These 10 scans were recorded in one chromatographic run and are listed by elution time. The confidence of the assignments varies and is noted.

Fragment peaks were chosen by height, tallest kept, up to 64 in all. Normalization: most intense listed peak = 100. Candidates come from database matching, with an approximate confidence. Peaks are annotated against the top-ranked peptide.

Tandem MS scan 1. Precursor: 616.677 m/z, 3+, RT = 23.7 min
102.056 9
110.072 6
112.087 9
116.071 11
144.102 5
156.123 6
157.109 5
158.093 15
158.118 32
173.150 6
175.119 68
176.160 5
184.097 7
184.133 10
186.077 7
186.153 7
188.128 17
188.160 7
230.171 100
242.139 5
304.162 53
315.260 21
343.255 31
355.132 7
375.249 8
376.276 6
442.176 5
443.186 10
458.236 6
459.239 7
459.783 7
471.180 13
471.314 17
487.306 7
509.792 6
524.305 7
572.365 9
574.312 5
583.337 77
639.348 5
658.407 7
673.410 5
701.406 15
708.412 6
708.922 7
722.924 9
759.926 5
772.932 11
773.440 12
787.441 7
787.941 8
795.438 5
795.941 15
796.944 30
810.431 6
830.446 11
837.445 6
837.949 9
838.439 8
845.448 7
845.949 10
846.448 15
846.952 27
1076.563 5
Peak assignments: imm E 102.06 | imm R-NH3 112.09 | y1-H2O 157.11 | y1-NH3 158.09 | y1 175.12 | whole tag 230.17 | y2 304.16 | a1 315.26 | b1 343.26 | b2 471.31 | y5++ 509.79 | b3 572.37 | y6++ 574.31 | a4 673.41 | b4 701.41 | b7++ 708.41 | b8++ 772.93 | b8++ isotope 773.44 | b5 830.45
Suggested sequence: [TMT6plex]-LQTEEK[TMT6plex]K[Succinyl]EER [85%]
Intensity explained: 46%; Source protein: Titin (Ttn, A2ASS6); Position in protein: 33745-33754; Taxon: Mus musculus; Measured neutral mass: 1847.009 Da

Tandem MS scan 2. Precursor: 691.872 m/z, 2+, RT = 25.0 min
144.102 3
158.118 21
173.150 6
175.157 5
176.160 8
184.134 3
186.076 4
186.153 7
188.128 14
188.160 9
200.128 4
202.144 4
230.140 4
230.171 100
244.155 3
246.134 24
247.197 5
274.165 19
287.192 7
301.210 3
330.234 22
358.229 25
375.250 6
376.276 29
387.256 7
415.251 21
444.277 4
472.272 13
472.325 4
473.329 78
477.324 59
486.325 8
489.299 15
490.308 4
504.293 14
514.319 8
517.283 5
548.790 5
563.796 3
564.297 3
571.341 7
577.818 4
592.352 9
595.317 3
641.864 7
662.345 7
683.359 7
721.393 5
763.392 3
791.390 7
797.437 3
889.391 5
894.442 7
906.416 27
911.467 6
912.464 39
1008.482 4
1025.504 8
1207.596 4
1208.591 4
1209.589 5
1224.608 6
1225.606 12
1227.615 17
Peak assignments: whole tag 230.17 | a1 330.23 | b1 358.23 | y1 376.28 | a2 444.28 | b2 472.27 | y2 477.32 | y3 592.35 | b3 662.35 | p-NH3++ 683.36 | y4 721.39 | a4 763.39 | b4 791.39 | b5-NH3 889.39 | y5-NH3 894.44 | b5 906.42 | y5 911.47 | y6-NH3 1008.48 | y6 1025.50
Suggested sequence: [TMT6plex]-QNW[Trp->Kynurenin]EDTK[TMT6plex] [90%]
Intensity explained: 44%; Measured neutral mass: 1381.729 Da

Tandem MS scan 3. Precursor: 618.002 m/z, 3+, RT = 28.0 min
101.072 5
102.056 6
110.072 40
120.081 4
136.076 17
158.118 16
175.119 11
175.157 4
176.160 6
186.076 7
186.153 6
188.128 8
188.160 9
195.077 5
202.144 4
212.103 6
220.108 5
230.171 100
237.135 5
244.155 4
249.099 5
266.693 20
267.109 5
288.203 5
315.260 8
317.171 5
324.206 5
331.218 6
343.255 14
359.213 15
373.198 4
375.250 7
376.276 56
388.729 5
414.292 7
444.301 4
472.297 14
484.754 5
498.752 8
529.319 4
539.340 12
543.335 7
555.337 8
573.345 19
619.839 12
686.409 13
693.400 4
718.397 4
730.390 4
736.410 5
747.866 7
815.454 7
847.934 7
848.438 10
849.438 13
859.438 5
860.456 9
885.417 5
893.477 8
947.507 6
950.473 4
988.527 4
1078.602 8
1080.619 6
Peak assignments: imm Q 101.07 | imm E 102.06 | imm Y 136.08 | whole tag 230.17 | y2++ 266.69 | y3++ 324.21 | a1 331.22 | b1 359.21 | y1 376.28 | y4++ 388.73 | a2 444.30 | b2 472.30 | b3-H2O 555.34 | b3 573.35 | b4-H2O 718.40 | b4 736.41 | b6-H2O 947.51 | y6 988.53
Suggested sequence: [TMT6plex]-ELTYQTE[Dehydrated]EDRK[TMT6plex] [40%]; else [TMT6plex]-ELTYQT[Dehydrated]EEDRK[TMT6plex] [35%]; else [TMT6plex]-ELTYQTEED[Dehydrated]RK[TMT6plex] [5%]
Measured neutral mass: 1850.984 Da

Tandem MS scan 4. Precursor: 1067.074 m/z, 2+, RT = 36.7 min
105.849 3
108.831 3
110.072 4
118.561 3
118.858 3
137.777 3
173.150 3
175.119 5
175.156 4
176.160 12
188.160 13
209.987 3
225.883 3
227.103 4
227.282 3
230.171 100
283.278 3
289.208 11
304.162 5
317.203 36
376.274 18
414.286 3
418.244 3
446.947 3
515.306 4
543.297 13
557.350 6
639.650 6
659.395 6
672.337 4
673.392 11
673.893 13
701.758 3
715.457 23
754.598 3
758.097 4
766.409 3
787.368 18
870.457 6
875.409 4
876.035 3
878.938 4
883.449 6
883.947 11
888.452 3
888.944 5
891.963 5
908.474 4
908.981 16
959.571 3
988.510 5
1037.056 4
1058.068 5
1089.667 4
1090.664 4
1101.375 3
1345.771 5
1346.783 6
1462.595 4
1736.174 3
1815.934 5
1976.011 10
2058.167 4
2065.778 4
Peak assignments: whole tag 230.17 | a1 289.21 | b1 317.20 | y1 376.27 | a3 515.31 | b3 543.30 | b4 672.34 | y9++ 673.39 | y9++ isotope 673.89 | y4 715.46 | b5 787.37 | b13++ 878.94 | y13++ 908.47 | y13++ isotope 908.98 | p-NH3++ 1058.07 | y7 1089.67 | y7 isotope 1090.66 | y9 1345.77 | y9 isotope 1346.78 | y13 1815.93
Suggested sequence: [TMT6plex]-SPEEDQQAFRPLEK[TMT6plex] as its M+1 isotope [99%]
Intensity explained: 61%; Source protein: Nestin (Nes, Q6P5H2); Position in protein: 688-701; Taxon: Mus musculus; Measured neutral mass: 2132.133 Da (M+1 peak)

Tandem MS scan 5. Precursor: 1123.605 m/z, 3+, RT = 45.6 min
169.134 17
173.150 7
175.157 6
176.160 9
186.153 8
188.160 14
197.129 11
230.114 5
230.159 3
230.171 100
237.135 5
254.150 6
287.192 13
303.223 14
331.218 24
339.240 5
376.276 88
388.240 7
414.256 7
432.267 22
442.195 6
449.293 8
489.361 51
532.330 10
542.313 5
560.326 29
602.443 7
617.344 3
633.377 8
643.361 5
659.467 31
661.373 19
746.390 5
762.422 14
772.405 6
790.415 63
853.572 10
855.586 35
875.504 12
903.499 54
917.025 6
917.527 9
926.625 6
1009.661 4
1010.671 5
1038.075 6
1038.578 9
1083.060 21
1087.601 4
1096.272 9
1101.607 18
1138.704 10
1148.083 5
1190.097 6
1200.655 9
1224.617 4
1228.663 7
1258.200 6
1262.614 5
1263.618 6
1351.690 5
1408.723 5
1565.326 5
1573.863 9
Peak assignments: int. PV-CO 169.13 | int. PV 197.13 | int. TQ 230.11 | whole tag 230.17 | int. PVG 254.15 | a1 303.22 | b1 331.22 | y1 376.28 | b2-H2O 414.26 | b2 432.27 | int. PTAGD 442.20 | y2 489.36 | a3 532.33 | b3-H2O 542.31 | b3 560.33 | y3 602.44 | a4 633.38 | b4-H2O 643.36 | y4 659.47 | b4 661.37 | a5 762.42 | b5-H2O 772.41 | b5 790.42 | y6 855.59 | a6 875.50 | b6 903.50 | y7 926.63 | y8-CH4SO 1009.66 | y8-CH4SO isotope 1010.67 | b18++ 1083.06 | p-CH4SO+++ 1101.61 | y9-CH4SO 1138.70 | b9 1228.66
Suggested sequence: [TMT6plex]-TTQTELPVENQPRPTAGDEM[Oxidation]APVGILK[TMT6plex] as its M+2 isotope [90%]; else [TMT6plex]-TTQTELPVEN[Deamidated]QPRPTAGDEM[Oxidation]APVGILK[TMT6plex] as its M+1 isotope [5%]
Intensity explained: 77%; Source protein: KN motif and ankyrin repeat domain-containing protein 3 (Kank3, Q9Z1P7); Position in protein: 406-432; Taxon: Mus musculus; Measured neutral mass: 3367.793 Da (M+2 peak)

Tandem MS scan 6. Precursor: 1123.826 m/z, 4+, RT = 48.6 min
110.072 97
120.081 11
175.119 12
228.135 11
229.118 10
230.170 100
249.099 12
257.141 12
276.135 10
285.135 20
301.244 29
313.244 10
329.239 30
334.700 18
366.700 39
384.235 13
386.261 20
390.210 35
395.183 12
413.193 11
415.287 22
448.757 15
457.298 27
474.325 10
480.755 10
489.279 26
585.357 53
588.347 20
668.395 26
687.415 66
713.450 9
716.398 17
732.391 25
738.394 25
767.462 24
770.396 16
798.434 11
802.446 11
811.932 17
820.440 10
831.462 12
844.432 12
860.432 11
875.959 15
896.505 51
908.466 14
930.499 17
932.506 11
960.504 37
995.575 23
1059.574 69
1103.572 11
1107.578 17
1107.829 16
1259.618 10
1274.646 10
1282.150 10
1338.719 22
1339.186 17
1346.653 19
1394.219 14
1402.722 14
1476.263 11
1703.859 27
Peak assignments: imm H 110.07 | imm F 120.08 | y1 175.12 | int. VQ 228.14 | int. VE 229.12 | whole tag 230.17 | int. HF-CO 257.14 | int. FQ 276.14 | int. HF 285.14 | a1 301.24 | b1 329.24 | b2 386.26 | y4 390.21 | int. QHF 413.19 | int. GK[TMT6plex] 415.29 | b3 457.30 | y5 489.28 | b4 585.36 | y6 588.35 | b5-CH4SO 668.40 | y7 687.42 | b5 732.39 | b6-CH4SO 767.46 | b12++ 770.40 | y8 802.45 | b6 831.46 | b7-CH4SO 896.51 | y9 930.50 | a7 932.51 | b7 960.50 | b8-CH4SO 995.58 | b8 1059.57 | y12 1259.62 | y22++ 1282.15 | b11-CH4SO 1338.72 | y13 1346.65 | b21++ 1394.22 | b11 1402.72 | y25++ 1476.26 | y16 1703.86
Suggested sequence: [TMT6plex]-VGAQM[Oxidation]VEVQSQHFQINSEDGK[TMT6plex]PLFSAEEQDVVVGTGR as its M+2 isotope [99%]
Intensity explained: 76%; Source protein: Gamma-sarcoglycan (Sgcg, P82348); Position in protein: 128-164; Taxon: Mus musculus; Measured neutral mass: 4491.275 Da (M+2 peak)

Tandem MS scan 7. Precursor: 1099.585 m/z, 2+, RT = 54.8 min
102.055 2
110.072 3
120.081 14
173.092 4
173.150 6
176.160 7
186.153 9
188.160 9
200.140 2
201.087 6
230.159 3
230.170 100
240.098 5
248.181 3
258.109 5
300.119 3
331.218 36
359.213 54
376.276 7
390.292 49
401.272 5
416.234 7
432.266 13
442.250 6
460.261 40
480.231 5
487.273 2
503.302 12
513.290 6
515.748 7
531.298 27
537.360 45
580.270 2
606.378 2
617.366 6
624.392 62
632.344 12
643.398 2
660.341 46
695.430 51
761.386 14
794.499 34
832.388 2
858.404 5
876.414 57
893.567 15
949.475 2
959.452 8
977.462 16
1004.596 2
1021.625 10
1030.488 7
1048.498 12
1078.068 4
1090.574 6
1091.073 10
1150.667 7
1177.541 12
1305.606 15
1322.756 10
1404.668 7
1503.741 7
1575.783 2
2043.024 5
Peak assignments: none made
Suggested sequence: not identified
Measured neutral mass: 2197.155 Da

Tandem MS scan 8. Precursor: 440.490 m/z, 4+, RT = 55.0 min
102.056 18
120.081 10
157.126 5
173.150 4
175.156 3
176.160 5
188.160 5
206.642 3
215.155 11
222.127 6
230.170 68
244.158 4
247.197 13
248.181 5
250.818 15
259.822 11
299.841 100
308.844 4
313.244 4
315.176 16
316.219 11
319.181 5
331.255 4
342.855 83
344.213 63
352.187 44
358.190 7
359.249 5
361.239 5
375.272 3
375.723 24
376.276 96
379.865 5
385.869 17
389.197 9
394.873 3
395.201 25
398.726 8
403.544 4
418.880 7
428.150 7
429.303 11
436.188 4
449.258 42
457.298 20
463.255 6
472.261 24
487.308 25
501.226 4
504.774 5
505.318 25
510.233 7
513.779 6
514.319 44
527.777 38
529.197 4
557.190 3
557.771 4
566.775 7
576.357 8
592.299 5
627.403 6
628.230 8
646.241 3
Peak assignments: imm E 102.06 | imm F 120.08 | whole tag 230.17 | y2-H2O++ 244.16 | a1 316.22 | b1 344.21 | y1-NH3 359.25 | y1 376.28 | int. LFE[Cation:Ca] 428.15 | a2 429.30 | b2 457.30 | y2-H2O 487.31 | y6-H2O++ 501.23 | y2 505.32 | y6++ 510.23 | b3 514.32 | int. LFE[Cation:Ca]E 557.19 | y7-H2O++ 557.77 | y7++ 566.78 | y3 576.36 | b4 627.40
Suggested sequence: [TMT6plex]-NIGILFEEAEK[TMT6plex] with a calcium ion in place of two protons (+37.947 Da) (unlocalised) [90%]
Source protein: Laminin subunit beta-1 (Lamb1, P02469); Position in protein: 1245-1255; Taxon: Mus musculus; Measured neutral mass: 1757.931 Da

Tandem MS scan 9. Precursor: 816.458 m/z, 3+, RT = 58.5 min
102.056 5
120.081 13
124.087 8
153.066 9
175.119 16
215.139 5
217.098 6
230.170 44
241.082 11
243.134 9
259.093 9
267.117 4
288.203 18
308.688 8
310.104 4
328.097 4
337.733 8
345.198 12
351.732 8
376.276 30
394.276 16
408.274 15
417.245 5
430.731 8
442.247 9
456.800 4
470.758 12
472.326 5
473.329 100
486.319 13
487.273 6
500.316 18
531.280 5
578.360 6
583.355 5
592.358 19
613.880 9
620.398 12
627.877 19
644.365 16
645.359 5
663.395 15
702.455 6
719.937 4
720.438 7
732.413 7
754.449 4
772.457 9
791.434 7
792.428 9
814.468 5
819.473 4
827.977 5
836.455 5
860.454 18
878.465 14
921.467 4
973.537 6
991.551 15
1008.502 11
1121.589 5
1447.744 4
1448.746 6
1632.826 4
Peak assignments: imm E 102.06 | imm F 120.08 | y1 175.12 | whole tag 230.17 | y2 288.20 | b1 345.20 | b2++ 351.73 | b3++ 408.27 | y3 417.25 | b4++ 456.80 | b5++ 500.32 | b7-H2O++ 583.36 | b7++ 592.36 | b8++ 627.88 | y5 645.36 | b9++ 663.40 | b2 702.46 | b10++ 719.94 | b10++ isotope 720.44 | b11-H2O++ 754.45 | y6 792.43 | b12++ 827.98 | y7 921.47 | y8 1008.50 | y9 1121.59 | y13 1447.74 | y13 isotope 1448.75
Suggested sequence: [TMT6plex]-DK[TMT6plex]LPSPSAALSEFVEELR as its M+1 isotope [99%]
Intensity explained: 40%; Source protein: Myosin XVIIIb (Myo18b, E9PV66); Position in protein: 2281-2298; Taxon: Mus musculus; Measured neutral mass: 2446.352 Da (M+1 peak)

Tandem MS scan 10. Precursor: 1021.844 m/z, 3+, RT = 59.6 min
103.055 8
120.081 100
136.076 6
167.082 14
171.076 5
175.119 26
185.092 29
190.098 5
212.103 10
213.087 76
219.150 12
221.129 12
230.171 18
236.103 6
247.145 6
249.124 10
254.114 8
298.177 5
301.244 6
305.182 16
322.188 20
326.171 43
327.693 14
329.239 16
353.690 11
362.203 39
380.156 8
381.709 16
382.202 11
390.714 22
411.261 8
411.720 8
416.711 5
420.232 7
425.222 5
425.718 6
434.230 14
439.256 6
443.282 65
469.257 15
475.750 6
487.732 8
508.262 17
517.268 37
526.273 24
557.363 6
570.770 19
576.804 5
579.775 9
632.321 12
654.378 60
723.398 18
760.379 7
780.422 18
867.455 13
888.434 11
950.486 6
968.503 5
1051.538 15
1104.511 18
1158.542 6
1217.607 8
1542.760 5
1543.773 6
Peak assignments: none made
Suggested sequence: no confident match
Measured neutral mass: 3062.510 Da

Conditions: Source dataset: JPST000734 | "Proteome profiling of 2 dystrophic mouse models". Material from Mus musculus was analysed. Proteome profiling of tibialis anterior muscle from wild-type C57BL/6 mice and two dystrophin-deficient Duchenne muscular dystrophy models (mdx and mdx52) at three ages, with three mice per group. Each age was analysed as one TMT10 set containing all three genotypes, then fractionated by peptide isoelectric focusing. Enzyme: trypsin. MS instrument: Q Exactive | fragmentation: HCD.